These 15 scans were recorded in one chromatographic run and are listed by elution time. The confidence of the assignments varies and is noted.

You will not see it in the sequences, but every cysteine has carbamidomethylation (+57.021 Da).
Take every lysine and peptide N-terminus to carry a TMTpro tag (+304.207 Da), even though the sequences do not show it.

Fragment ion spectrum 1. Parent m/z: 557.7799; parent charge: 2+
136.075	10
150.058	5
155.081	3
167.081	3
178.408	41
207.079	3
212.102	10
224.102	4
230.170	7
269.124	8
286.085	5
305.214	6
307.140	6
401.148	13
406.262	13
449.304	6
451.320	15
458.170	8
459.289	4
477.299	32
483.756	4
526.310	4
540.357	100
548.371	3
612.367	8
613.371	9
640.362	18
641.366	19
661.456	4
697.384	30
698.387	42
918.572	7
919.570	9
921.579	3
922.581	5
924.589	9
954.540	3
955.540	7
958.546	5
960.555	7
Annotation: imm Y = 136.08, y1+ = 150.06, y2+ = 207.08, internal GPN = 269.12, cleaved tag = 305.21, y4-NH3+ = 401.15, b1+ = 406.26, a2+ = 449.30, y5-NH3+ = 458.17, b2-H2O+ = 459.29, b2+ = 477.30, a3+ = 612.37, b3+ = 640.36, b4+ = 697.38
Candidate peptides:
1. TAYGPNGM, probability 99%

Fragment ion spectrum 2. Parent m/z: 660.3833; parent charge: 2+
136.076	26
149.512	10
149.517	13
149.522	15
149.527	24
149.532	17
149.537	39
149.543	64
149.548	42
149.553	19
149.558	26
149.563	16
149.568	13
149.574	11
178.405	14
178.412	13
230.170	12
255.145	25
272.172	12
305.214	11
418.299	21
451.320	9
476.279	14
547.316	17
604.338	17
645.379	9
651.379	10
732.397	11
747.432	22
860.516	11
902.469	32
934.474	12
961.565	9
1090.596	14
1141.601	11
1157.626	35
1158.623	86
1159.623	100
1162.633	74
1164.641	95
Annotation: y2-NH3+ = 255.15, y2+ = 272.17, cleaved tag = 305.21, b1+ = 418.30, precursor-H2O++ = 651.38, b5+ = 747.43, b6+ = 860.52, y9+ = 902.47, b7+ = 961.57
Candidate peptides:
1. LSGANLTSPR, probability 85%

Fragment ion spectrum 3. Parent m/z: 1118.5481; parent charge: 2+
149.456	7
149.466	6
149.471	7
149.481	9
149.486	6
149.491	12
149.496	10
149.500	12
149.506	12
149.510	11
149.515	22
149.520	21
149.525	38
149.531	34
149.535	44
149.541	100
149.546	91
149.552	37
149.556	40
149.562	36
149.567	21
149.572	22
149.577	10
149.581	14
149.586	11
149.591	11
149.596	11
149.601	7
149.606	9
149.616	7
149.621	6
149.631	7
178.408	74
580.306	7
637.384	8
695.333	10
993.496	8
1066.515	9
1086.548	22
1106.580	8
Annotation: b2+ = 580.31, y3+ = 637.38, b3+ = 695.33, b6+ = 993.50, y7-CH4SO+ = 1066.52, precursor-CH4SO++ = 1086.55, b7+ = 1106.58
Candidate peptides:
1. GW(+31.99)DQGLLGM(+15.99)CEGEK, probability 40%

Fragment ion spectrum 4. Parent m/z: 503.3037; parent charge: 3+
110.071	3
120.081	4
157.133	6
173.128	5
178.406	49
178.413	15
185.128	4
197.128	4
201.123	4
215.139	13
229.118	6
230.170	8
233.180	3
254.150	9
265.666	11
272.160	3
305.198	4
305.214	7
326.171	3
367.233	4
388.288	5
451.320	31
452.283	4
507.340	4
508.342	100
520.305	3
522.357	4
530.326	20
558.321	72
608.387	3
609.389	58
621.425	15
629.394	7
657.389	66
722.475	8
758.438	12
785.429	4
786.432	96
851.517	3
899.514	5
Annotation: internal IT-H2O = 197.13, internal VE-CO = 201.12, internal IT = 215.14, internal VE = 229.12, internal ITG-H2O = 254.15, internal ITG = 272.16, y3++ = 305.20, cleaved tag = 305.21, y1+ = 451.32, y2+ = 508.34, a3+ = 530.33, b3+ = 558.32, y3+ = 609.39, a4+ = 629.39, b4+ = 657.39, y4+ = 722.48, a5+ = 758.44, b5+ = 786.43, y5+ = 851.52, b6+ = 899.51
Candidate peptides:
1. D(-18.01)GVVEITGK, probability 85%

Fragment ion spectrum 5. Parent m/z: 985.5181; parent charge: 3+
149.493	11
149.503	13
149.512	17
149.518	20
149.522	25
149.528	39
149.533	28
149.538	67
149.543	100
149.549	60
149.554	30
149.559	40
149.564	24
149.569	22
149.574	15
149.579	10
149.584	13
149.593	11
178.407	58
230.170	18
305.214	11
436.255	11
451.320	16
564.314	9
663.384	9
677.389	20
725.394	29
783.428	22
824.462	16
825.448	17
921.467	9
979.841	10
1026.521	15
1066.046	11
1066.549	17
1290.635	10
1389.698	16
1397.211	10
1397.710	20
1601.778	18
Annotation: cleaved tag = 305.21, b1+ = 436.26, y1+ = 451.32, b2+ = 564.31, b3+ = 663.38, b6++ = 677.39, y4+ = 725.39, b8++ = 783.43, y5+ = 824.46, b5+ = 921.47, precursor-NH3+++ = 979.84, y7+ = 1026.52, b13++ = 1066.05, b13++ M+1 = 1066.55, y9+ = 1290.64, y10+ = 1389.70, y12+ = 1601.78
Candidate peptides:
1. MQVEEKPDVTYSDVGGCK, probability 99%

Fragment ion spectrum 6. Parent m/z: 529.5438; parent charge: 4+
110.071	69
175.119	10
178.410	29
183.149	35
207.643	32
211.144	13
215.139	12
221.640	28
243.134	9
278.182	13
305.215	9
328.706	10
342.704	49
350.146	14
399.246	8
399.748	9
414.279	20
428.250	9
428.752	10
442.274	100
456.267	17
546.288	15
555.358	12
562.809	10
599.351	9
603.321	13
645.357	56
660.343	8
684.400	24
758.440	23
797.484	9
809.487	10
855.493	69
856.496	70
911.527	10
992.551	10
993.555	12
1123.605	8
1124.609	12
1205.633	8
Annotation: imm H = 110.07, y1+ = 175.12, internal PI-CO = 183.15, internal PI = 211.14, internal LE-CO = 215.14, b1++ = 221.64, internal LE = 243.13, b2++ = 278.18, cleaved tag = 305.22, b3++ = 342.70, internal PDH = 350.15, b4++ = 399.25, b4++ M+1 = 399.75, a1+ = 414.28, y7++ = 428.25, y7++ M+1 = 428.75, b1+ = 442.27, b5++ = 456.27, y4+ = 546.29, b2+ = 555.36, y5+ = 645.36, b3+ = 684.40, y6+ = 758.44, b4+ = 797.48, y7+ = 855.49, y7+ M+1 = 856.50, b5+ = 911.53, y8+ = 992.55, y8+ M+1 = 993.56, b7+ = 1123.61
Candidate peptides:
1. HLEINPDHPIVET(+27.99)LR, probability 85%

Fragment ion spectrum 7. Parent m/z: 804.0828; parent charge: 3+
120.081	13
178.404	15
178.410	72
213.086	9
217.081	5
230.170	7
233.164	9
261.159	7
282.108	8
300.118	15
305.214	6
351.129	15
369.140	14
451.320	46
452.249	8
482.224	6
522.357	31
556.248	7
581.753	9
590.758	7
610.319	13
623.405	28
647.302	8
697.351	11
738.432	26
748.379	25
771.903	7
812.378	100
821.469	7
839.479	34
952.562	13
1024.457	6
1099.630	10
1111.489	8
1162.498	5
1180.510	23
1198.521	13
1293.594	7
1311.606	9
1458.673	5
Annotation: imm F = 120.08, internal DP = 213.09, internal TD = 217.08, internal IF-CO = 233.16, internal IF = 261.16, internal SDP-H2O = 282.11, internal SDP = 300.12, cleaved tag = 305.21, y1+ = 451.32, b1+ = 452.25, y2+ = 522.36, b3+ = 610.32, y3+ = 623.41, internal PN(+0.98)SSIF = 647.30, b4+ = 697.35, y4+ = 738.43, b5-CH4SO+ = 748.38, b5+ = 812.38, y5-H2O+ = 821.47, y5+ = 839.48, y6+ = 952.56, b7+ = 1024.46, y7+ = 1099.63, b8+ = 1111.49, b9-H2O+ = 1180.51, b9+ = 1198.52, b10-H2O+ = 1293.59, b10+ = 1311.61, b11+ = 1458.67
Candidate peptides:
1. M(+15.99)SASDPN(+0.98)SSIFLTDTAK, probability 95%

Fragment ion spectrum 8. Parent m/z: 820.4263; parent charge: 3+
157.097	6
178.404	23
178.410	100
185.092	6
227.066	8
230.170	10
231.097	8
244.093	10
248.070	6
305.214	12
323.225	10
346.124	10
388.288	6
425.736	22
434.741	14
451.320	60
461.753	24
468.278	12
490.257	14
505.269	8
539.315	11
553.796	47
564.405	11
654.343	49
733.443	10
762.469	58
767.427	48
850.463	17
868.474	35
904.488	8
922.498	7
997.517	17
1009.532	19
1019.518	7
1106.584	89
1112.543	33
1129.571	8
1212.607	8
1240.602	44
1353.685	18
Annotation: internal PS-CO = 157.10, internal PS = 185.09, internal TE = 231.10, internal DQ = 244.09, internal SC = 248.07, cleaved tag = 305.21, internal TED = 346.12, y1+ = 451.32, y5++ = 461.75, b1+ = 468.28, y6++ = 505.27, b2+ = 539.32, y7++ = 553.80, y2+ = 564.41, b3+ = 654.34, y4+ = 762.47, b4+ = 767.43, b5-H2O+ = 850.46, b5+ = 868.47, y5-H2O+ = 904.49, y5+ = 922.50, b6+ = 997.52, y6+ = 1009.53, y7+ = 1106.58, b7+ = 1112.54, a8+ = 1212.61, b8+ = 1240.60, b9+ = 1353.69
Candidate peptides:
1. YADLTEDQLPSCES(-18.01)LK, probability 45%
2. YADLTEDQLPSCE(-18.01)SLK, probability 40%

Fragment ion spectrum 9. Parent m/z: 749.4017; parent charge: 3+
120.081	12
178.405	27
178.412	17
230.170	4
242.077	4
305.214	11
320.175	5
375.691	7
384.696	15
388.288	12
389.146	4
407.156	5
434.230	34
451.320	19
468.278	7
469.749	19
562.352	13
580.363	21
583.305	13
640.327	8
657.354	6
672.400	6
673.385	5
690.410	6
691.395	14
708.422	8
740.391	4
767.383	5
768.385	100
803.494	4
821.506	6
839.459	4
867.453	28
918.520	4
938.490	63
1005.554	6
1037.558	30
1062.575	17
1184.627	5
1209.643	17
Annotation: imm F = 120.08, internal GSD(-18.01) = 242.08, cleaved tag = 305.21, internal FGSD(-18.01) = 389.15, y1+ = 451.32, b1+ = 468.28, y2-H2O+ = 562.35, y2+ = 580.36, b2+ = 583.31, b3+ = 640.33, y3-H2O+ = 690.41, y3-NH3+ = 691.40, y3+ = 708.42, a4+ = 740.39, b4+ = 768.39, y4-H2O+ = 803.49, y4+ = 821.51, a5+ = 839.46, b5+ = 867.45, y5+ = 918.52, b6+ = 938.49, y6+ = 1005.55, b7+ = 1037.56, y7+ = 1062.58, b8+ = 1184.63, y8+ = 1209.64
Candidate peptides:
1. YDGQVAVFGSD(-18.01)LQEK, probability 80%
2. YDGQVAVFGS(-18.01)DLQEK, probability 5%

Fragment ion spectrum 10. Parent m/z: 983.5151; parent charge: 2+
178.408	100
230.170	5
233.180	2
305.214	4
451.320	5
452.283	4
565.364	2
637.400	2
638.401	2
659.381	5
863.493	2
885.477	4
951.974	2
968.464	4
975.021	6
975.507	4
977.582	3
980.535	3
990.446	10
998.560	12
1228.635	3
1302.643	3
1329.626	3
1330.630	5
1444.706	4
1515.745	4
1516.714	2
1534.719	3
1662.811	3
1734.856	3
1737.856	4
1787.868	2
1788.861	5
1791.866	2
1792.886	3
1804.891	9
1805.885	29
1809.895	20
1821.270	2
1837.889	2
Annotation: cleaved tag = 305.21, y1+ = 451.32, b1+ = 452.28, y2+ = 637.40, y4+ = 885.48, b6+ = 968.46, y5+ = 998.56, b9+ = 1329.63, b9+ M+1 = 1330.63
Candidate peptides:
1. FASENDLPEWK with a sodium ion in place of a proton (+21.982 Da) (unlocalised), probability 40%

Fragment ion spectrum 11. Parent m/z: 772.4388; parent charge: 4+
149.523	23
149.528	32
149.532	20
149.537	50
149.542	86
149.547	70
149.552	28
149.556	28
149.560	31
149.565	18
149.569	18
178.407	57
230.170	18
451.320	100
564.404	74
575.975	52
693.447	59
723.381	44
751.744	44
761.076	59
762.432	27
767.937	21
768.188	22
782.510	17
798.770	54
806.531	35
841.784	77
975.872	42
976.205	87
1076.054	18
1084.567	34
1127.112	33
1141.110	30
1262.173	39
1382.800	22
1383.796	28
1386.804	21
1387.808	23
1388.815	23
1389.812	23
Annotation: none
Candidate peptides: no peptide assigned

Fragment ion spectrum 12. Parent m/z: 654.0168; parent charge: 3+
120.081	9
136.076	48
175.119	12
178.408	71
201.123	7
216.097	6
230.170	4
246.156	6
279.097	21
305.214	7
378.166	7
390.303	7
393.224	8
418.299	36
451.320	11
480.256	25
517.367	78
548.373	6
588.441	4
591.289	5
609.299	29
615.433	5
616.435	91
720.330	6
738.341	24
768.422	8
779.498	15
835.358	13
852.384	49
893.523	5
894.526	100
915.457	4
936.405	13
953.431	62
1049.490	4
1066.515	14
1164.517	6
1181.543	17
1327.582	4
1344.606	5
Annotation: imm F = 120.08, imm Y = 136.08, y1+ = 175.12, internal TN = 216.10, y2+ = 246.16, internal YD = 279.10, cleaved tag = 305.21, internal VYD = 378.17, a1+ = 390.30, y3+ = 393.22, b1+ = 418.30, y4+ = 480.26, b2+ = 517.37, a3+ = 588.44, y5-H2O+ = 591.29, y5+ = 609.30, b3+ = 616.44, y6-H2O+ = 720.33, y6+ = 738.34, b4+ = 779.50, y7-NH3+ = 835.36, y7+ = 852.38, b5+ = 894.53, y8-NH3+ = 936.41, y8+ = 953.43, y9-NH3+ = 1049.49, y9+ = 1066.52, y10-NH3+ = 1164.52, y10+ = 1181.54, y11-NH3+ = 1327.58, y11+ = 1344.61
Candidate peptides:
1. IVVYDITNEESFAR, probability 99%

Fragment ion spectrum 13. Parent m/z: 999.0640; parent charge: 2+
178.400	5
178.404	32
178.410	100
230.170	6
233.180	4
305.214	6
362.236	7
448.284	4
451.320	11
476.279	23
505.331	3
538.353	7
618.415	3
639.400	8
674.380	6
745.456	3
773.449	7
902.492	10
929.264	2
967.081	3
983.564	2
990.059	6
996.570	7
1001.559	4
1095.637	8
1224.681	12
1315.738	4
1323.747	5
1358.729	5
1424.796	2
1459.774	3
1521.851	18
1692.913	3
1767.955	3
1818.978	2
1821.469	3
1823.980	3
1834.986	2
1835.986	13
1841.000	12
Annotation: cleaved tag = 305.21, b1+ = 362.24, a2+ = 448.28, y1+ = 451.32, b2+ = 476.28, y2+ = 538.35, y3+ = 639.40, b4+ = 674.38, a5+ = 745.46, b5+ = 773.45, b6+ = 902.49, precursor-H2O++ = 990.06, y6+ = 996.57, b7+ = 1001.56, y7+ = 1095.64, y8+ = 1224.68, y9+ = 1323.75, b10+ = 1358.73, y10+ = 1424.80, b11+ = 1459.77, y11+ = 1521.85
Candidate peptides:
1. GNPTVEVD(-18.01)LFTSK, probability 85%

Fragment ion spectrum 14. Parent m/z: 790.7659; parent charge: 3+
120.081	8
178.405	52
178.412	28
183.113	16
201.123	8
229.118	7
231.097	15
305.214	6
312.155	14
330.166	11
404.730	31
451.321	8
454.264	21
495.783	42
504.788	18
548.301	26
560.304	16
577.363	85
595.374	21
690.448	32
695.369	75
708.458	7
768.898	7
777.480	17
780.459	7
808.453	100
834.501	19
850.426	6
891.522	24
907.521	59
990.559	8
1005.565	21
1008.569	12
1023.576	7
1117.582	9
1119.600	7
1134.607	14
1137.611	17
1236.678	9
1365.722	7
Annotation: none
Candidate peptides: unidentified

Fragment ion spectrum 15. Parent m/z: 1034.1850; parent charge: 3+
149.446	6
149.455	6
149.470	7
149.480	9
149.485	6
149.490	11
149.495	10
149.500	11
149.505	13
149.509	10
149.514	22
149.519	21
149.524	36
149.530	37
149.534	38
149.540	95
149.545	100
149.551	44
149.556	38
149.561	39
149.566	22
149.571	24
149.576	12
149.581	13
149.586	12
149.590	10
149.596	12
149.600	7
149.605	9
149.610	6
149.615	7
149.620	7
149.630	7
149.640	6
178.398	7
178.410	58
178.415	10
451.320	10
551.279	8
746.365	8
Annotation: y1+ = 451.32, b5+ = 746.37
Candidate peptides:
1. AEGSD(-18.01)VANAVLDGADCIM(+15.99)LSGETAK, probability 10%
2. AEGS(-18.01)DVANAVLDGADCIM(+15.99)LSGETAK, probability 5%
3. AE(-18.01)GSDVANAVLDGADCIM(+15.99)LSGETAK, probability 5%

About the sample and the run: The origin of the sample is Homo sapiens. Conditions of this sample: strain: HCT116; material: cell lysate; extract: soluble fraction after 48-58 °C heat gradient; multiplexed treatments: water control, O-acetyl-ADP-ribose, ADP-ribose, nicotinamide, NAD, AMP (1 mM each). For digestion, trypsin was used. The spectra come from Orbitrap Fusion Lumos, and fragmentation was by HCD.